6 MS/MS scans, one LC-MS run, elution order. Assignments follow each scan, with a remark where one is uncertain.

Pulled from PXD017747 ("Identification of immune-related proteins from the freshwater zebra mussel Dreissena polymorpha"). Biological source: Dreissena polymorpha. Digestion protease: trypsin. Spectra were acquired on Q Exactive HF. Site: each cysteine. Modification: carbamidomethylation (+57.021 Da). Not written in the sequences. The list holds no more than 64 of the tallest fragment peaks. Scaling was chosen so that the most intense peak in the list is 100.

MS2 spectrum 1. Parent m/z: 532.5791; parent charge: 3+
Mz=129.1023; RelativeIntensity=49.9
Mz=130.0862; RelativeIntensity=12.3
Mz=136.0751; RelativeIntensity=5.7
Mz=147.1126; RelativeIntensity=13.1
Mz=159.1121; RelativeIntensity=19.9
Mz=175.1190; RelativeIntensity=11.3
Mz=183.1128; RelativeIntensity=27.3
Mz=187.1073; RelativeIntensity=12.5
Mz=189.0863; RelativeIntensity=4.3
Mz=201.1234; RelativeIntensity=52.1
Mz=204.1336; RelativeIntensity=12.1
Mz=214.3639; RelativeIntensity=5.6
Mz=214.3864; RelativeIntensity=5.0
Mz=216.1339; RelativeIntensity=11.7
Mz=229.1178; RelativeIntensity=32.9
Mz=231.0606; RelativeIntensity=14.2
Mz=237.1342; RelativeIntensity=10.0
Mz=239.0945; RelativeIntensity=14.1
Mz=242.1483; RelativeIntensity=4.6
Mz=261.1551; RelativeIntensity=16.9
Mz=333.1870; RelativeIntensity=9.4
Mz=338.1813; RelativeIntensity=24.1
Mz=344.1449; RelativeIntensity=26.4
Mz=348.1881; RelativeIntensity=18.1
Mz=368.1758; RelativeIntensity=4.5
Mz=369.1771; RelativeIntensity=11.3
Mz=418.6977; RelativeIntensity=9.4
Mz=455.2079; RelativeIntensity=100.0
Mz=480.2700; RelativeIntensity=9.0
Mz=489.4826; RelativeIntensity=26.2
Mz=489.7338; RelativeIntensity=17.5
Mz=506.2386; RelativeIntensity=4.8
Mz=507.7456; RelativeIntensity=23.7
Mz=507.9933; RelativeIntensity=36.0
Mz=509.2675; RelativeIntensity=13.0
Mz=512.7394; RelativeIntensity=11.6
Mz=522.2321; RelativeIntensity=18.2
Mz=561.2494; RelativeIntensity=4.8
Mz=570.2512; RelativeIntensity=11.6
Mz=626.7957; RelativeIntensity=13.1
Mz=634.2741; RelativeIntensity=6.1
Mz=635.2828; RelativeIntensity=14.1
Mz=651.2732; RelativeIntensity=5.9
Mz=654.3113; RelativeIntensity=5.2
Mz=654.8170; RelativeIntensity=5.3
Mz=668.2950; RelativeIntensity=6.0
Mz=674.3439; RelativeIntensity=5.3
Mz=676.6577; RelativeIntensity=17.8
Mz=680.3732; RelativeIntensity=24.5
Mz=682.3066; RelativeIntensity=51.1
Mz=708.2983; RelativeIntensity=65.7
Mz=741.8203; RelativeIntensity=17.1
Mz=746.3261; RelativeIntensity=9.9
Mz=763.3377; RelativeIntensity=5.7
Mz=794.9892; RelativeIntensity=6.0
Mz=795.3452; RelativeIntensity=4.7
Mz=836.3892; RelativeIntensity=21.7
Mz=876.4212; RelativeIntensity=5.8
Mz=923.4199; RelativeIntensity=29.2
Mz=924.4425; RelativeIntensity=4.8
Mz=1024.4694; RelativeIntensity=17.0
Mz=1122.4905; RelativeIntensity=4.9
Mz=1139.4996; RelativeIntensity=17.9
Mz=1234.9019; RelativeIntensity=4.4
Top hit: no confident match
Neutral mass: 1594.715 Da

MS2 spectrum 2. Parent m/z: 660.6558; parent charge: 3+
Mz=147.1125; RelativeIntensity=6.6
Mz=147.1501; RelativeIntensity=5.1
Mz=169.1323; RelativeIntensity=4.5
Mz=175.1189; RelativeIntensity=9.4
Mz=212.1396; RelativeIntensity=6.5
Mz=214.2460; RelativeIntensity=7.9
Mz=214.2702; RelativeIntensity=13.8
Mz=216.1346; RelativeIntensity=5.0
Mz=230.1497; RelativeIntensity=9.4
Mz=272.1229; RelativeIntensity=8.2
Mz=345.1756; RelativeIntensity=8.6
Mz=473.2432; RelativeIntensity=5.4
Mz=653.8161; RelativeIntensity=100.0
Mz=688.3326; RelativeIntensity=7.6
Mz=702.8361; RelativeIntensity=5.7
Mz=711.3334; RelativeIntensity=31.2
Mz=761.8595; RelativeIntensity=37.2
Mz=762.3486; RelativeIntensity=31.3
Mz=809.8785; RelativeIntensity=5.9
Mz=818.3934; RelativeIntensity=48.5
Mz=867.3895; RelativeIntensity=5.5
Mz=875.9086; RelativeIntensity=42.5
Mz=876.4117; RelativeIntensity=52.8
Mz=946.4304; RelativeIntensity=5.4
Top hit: unidentified
Neutral mass: 1978.946 Da

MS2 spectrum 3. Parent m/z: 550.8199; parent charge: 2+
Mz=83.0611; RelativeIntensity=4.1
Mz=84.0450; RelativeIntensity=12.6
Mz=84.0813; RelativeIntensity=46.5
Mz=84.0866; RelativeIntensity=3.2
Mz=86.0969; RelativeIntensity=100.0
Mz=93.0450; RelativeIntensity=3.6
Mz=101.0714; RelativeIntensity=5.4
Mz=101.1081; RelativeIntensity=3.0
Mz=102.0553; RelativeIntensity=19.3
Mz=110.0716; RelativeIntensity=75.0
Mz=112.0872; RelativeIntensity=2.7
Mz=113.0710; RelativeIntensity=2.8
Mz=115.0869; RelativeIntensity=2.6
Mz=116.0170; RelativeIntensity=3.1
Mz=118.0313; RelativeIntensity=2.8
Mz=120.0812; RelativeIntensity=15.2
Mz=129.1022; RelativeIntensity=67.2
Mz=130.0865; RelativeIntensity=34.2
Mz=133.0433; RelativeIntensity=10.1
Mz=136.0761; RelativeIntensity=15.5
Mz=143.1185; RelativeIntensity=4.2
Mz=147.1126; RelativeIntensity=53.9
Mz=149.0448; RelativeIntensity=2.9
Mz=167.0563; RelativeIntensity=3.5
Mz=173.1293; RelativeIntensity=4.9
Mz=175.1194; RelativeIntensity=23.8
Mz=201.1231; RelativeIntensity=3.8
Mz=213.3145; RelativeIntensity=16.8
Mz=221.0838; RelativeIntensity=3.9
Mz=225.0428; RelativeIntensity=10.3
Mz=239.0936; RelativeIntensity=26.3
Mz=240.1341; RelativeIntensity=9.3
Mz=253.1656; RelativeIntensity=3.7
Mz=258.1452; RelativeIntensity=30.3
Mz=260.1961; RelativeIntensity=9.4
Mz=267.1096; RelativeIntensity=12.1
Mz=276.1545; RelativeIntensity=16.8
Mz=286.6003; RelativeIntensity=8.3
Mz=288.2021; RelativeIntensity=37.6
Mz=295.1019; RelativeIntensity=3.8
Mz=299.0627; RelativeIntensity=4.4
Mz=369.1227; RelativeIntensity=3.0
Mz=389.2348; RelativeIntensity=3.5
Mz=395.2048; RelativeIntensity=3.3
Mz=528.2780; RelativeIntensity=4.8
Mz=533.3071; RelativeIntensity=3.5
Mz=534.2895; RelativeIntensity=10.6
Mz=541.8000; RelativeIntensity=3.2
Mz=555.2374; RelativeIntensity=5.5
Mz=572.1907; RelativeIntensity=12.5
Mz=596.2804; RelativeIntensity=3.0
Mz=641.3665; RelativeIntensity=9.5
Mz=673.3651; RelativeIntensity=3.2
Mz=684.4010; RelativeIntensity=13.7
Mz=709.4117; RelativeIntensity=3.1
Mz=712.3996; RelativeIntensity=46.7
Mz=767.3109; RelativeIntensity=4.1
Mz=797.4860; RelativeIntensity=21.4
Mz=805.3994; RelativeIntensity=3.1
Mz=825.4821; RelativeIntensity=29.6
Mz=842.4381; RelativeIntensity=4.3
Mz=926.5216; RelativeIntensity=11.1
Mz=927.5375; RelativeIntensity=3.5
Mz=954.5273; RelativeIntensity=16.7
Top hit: LREELAIEK - 80%; else something unlisted - 20%
Neutral mass: 1099.625 Da
Fragment annotation:
86.0969 → L/I immonium
129.1022 → y1-H2O+
147.1126 → y1+
712.3996 → b6+
84.0813 → K-NH3 immonium
130.0865 → y1-NH3+
258.1452 → y2-H2O+
825.4821 → b7+
797.4860 → a7+
102.0553 → E immonium
276.1545 → y2+
954.5273 → b8+
684.4010 → a6+
84.0450 → E-H2O immonium
641.3665 → b5+
528.2780 → b4+
253.1656 → b2-NH3+
389.2348 → y3+
101.1081 → K immonium
112.0872 → R-NH3 immonium

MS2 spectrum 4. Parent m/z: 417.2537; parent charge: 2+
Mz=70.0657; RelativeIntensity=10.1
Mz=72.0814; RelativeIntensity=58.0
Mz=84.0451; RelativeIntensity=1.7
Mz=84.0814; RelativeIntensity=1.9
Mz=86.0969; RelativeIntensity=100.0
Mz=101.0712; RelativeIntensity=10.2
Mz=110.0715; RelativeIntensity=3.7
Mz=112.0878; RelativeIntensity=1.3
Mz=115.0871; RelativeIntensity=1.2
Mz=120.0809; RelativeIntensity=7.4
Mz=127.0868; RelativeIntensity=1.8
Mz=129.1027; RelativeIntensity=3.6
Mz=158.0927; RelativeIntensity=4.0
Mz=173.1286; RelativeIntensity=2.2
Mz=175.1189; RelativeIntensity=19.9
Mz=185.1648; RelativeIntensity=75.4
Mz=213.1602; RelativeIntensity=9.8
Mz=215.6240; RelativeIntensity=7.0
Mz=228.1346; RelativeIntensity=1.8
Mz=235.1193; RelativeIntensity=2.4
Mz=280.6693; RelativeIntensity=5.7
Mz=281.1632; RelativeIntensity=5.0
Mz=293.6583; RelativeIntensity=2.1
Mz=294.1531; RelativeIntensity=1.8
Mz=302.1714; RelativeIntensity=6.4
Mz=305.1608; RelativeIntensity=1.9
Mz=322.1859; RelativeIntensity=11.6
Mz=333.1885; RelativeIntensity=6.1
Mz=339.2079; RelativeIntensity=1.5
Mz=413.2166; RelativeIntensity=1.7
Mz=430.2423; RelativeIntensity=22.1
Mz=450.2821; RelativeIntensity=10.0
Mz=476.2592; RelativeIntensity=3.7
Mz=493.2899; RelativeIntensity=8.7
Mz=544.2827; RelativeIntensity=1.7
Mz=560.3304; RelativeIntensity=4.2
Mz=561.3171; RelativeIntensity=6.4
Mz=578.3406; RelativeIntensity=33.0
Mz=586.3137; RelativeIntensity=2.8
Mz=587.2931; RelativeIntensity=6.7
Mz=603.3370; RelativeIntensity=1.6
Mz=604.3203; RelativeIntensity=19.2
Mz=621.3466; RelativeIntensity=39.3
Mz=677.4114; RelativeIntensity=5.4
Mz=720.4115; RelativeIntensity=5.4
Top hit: IVKGNFR - 30%; else LVKGNFR - 25%; else something unlisted - 45%
The sequence fits with Ile and with Leu.
Neutral mass: 832.493 Da
Fragment annotation for the first candidate:
86.0969 → L/I immonium
185.1648 → a2+
72.0814 → V immonium
621.3466 → y5+
175.1189 → y1+
604.3203 → y5-NH3+
322.1859 → y2+
213.1602 → b2+
120.0809 → F immonium
720.4115 → y6+
158.0927 → y1-NH3+
84.0814 → K-NH3 immonium
305.1608 → y2-NH3+
112.0878 → R-NH3 immonium

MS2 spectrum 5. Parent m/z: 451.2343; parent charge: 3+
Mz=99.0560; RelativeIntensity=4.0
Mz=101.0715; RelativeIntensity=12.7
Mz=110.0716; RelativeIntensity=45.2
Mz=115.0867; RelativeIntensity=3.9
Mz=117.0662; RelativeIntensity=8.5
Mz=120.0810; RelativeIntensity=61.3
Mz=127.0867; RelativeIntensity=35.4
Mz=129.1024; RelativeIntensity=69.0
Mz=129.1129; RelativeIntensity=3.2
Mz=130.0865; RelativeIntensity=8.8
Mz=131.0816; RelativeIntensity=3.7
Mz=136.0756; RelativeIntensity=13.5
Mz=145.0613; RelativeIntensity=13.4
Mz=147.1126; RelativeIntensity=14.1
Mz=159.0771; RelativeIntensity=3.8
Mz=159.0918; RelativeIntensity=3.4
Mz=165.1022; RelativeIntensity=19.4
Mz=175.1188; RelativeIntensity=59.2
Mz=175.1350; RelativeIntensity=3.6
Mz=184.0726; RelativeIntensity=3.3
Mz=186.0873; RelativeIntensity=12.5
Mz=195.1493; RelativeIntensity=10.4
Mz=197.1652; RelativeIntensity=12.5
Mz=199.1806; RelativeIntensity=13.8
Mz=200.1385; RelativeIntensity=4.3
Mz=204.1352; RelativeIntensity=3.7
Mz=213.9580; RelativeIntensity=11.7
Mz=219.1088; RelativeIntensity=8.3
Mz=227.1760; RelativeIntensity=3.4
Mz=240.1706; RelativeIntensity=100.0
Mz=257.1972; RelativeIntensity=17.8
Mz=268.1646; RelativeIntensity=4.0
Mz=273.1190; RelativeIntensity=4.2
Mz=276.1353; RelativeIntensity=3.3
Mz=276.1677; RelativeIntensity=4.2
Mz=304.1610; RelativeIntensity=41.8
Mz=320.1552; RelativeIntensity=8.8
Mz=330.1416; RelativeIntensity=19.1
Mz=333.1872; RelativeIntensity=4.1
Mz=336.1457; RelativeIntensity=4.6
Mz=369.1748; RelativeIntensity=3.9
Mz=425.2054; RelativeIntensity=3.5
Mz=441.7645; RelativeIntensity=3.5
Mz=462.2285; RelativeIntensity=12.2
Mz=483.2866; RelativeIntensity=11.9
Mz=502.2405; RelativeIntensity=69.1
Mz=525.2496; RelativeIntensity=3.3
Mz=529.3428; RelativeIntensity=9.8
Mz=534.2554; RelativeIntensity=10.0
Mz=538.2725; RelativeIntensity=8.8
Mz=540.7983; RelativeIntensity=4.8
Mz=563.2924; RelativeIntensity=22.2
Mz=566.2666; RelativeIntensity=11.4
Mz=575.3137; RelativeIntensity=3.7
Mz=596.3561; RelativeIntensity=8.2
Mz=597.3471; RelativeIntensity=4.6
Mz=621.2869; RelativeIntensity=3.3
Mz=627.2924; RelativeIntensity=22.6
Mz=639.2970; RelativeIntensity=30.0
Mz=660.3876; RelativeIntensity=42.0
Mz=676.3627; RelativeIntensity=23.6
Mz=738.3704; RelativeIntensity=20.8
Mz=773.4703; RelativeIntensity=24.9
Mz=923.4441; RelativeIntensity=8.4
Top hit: none found
Neutral mass: 1350.681 Da

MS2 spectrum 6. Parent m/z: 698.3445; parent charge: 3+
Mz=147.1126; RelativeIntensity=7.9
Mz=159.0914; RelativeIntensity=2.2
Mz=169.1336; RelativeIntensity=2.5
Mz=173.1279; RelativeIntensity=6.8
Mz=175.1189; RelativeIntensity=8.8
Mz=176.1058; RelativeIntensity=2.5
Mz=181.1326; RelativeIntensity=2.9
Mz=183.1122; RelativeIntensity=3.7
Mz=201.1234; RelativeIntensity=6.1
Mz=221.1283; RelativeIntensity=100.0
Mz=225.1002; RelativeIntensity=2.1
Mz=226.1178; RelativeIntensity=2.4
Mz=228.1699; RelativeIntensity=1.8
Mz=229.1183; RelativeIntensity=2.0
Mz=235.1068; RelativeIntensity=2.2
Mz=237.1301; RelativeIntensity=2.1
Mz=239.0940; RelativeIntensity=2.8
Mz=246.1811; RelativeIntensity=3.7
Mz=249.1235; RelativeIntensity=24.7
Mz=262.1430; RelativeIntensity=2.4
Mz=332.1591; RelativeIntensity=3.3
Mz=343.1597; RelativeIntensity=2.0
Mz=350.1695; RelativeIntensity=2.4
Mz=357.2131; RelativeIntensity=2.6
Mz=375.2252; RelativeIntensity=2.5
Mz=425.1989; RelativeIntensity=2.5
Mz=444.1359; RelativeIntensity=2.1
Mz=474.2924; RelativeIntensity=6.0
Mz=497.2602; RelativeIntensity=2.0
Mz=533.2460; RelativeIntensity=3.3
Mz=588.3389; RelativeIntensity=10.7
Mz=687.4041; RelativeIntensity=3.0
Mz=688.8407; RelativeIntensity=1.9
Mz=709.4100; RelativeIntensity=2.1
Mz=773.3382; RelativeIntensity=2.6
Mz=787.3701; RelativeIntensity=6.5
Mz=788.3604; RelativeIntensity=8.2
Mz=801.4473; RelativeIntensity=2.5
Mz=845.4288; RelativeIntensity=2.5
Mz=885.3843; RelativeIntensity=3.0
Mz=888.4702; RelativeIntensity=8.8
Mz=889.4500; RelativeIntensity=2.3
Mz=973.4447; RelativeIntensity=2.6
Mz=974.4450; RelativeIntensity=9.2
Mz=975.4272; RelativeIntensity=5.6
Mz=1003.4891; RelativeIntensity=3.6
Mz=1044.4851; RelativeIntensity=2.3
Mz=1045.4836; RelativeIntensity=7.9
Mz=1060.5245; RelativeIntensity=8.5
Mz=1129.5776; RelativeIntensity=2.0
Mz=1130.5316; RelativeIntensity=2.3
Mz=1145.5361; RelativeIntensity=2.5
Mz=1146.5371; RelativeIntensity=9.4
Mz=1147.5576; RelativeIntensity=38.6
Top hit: no reliable match
Neutral mass: 2092.012 Da
Seems to contain ions of: TFSGDSNVNVEVK, 2+, precursor 698.34. Ions: y1+ 147.1126, y2+ 246.1811, b2+ 249.1235, y3+ 375.2252, y4+ 474.2924, y5+ 588.3389, y6+ 687.4041, y7+ 801.4473, y10+ 1060.5245, y11+ 1147.5576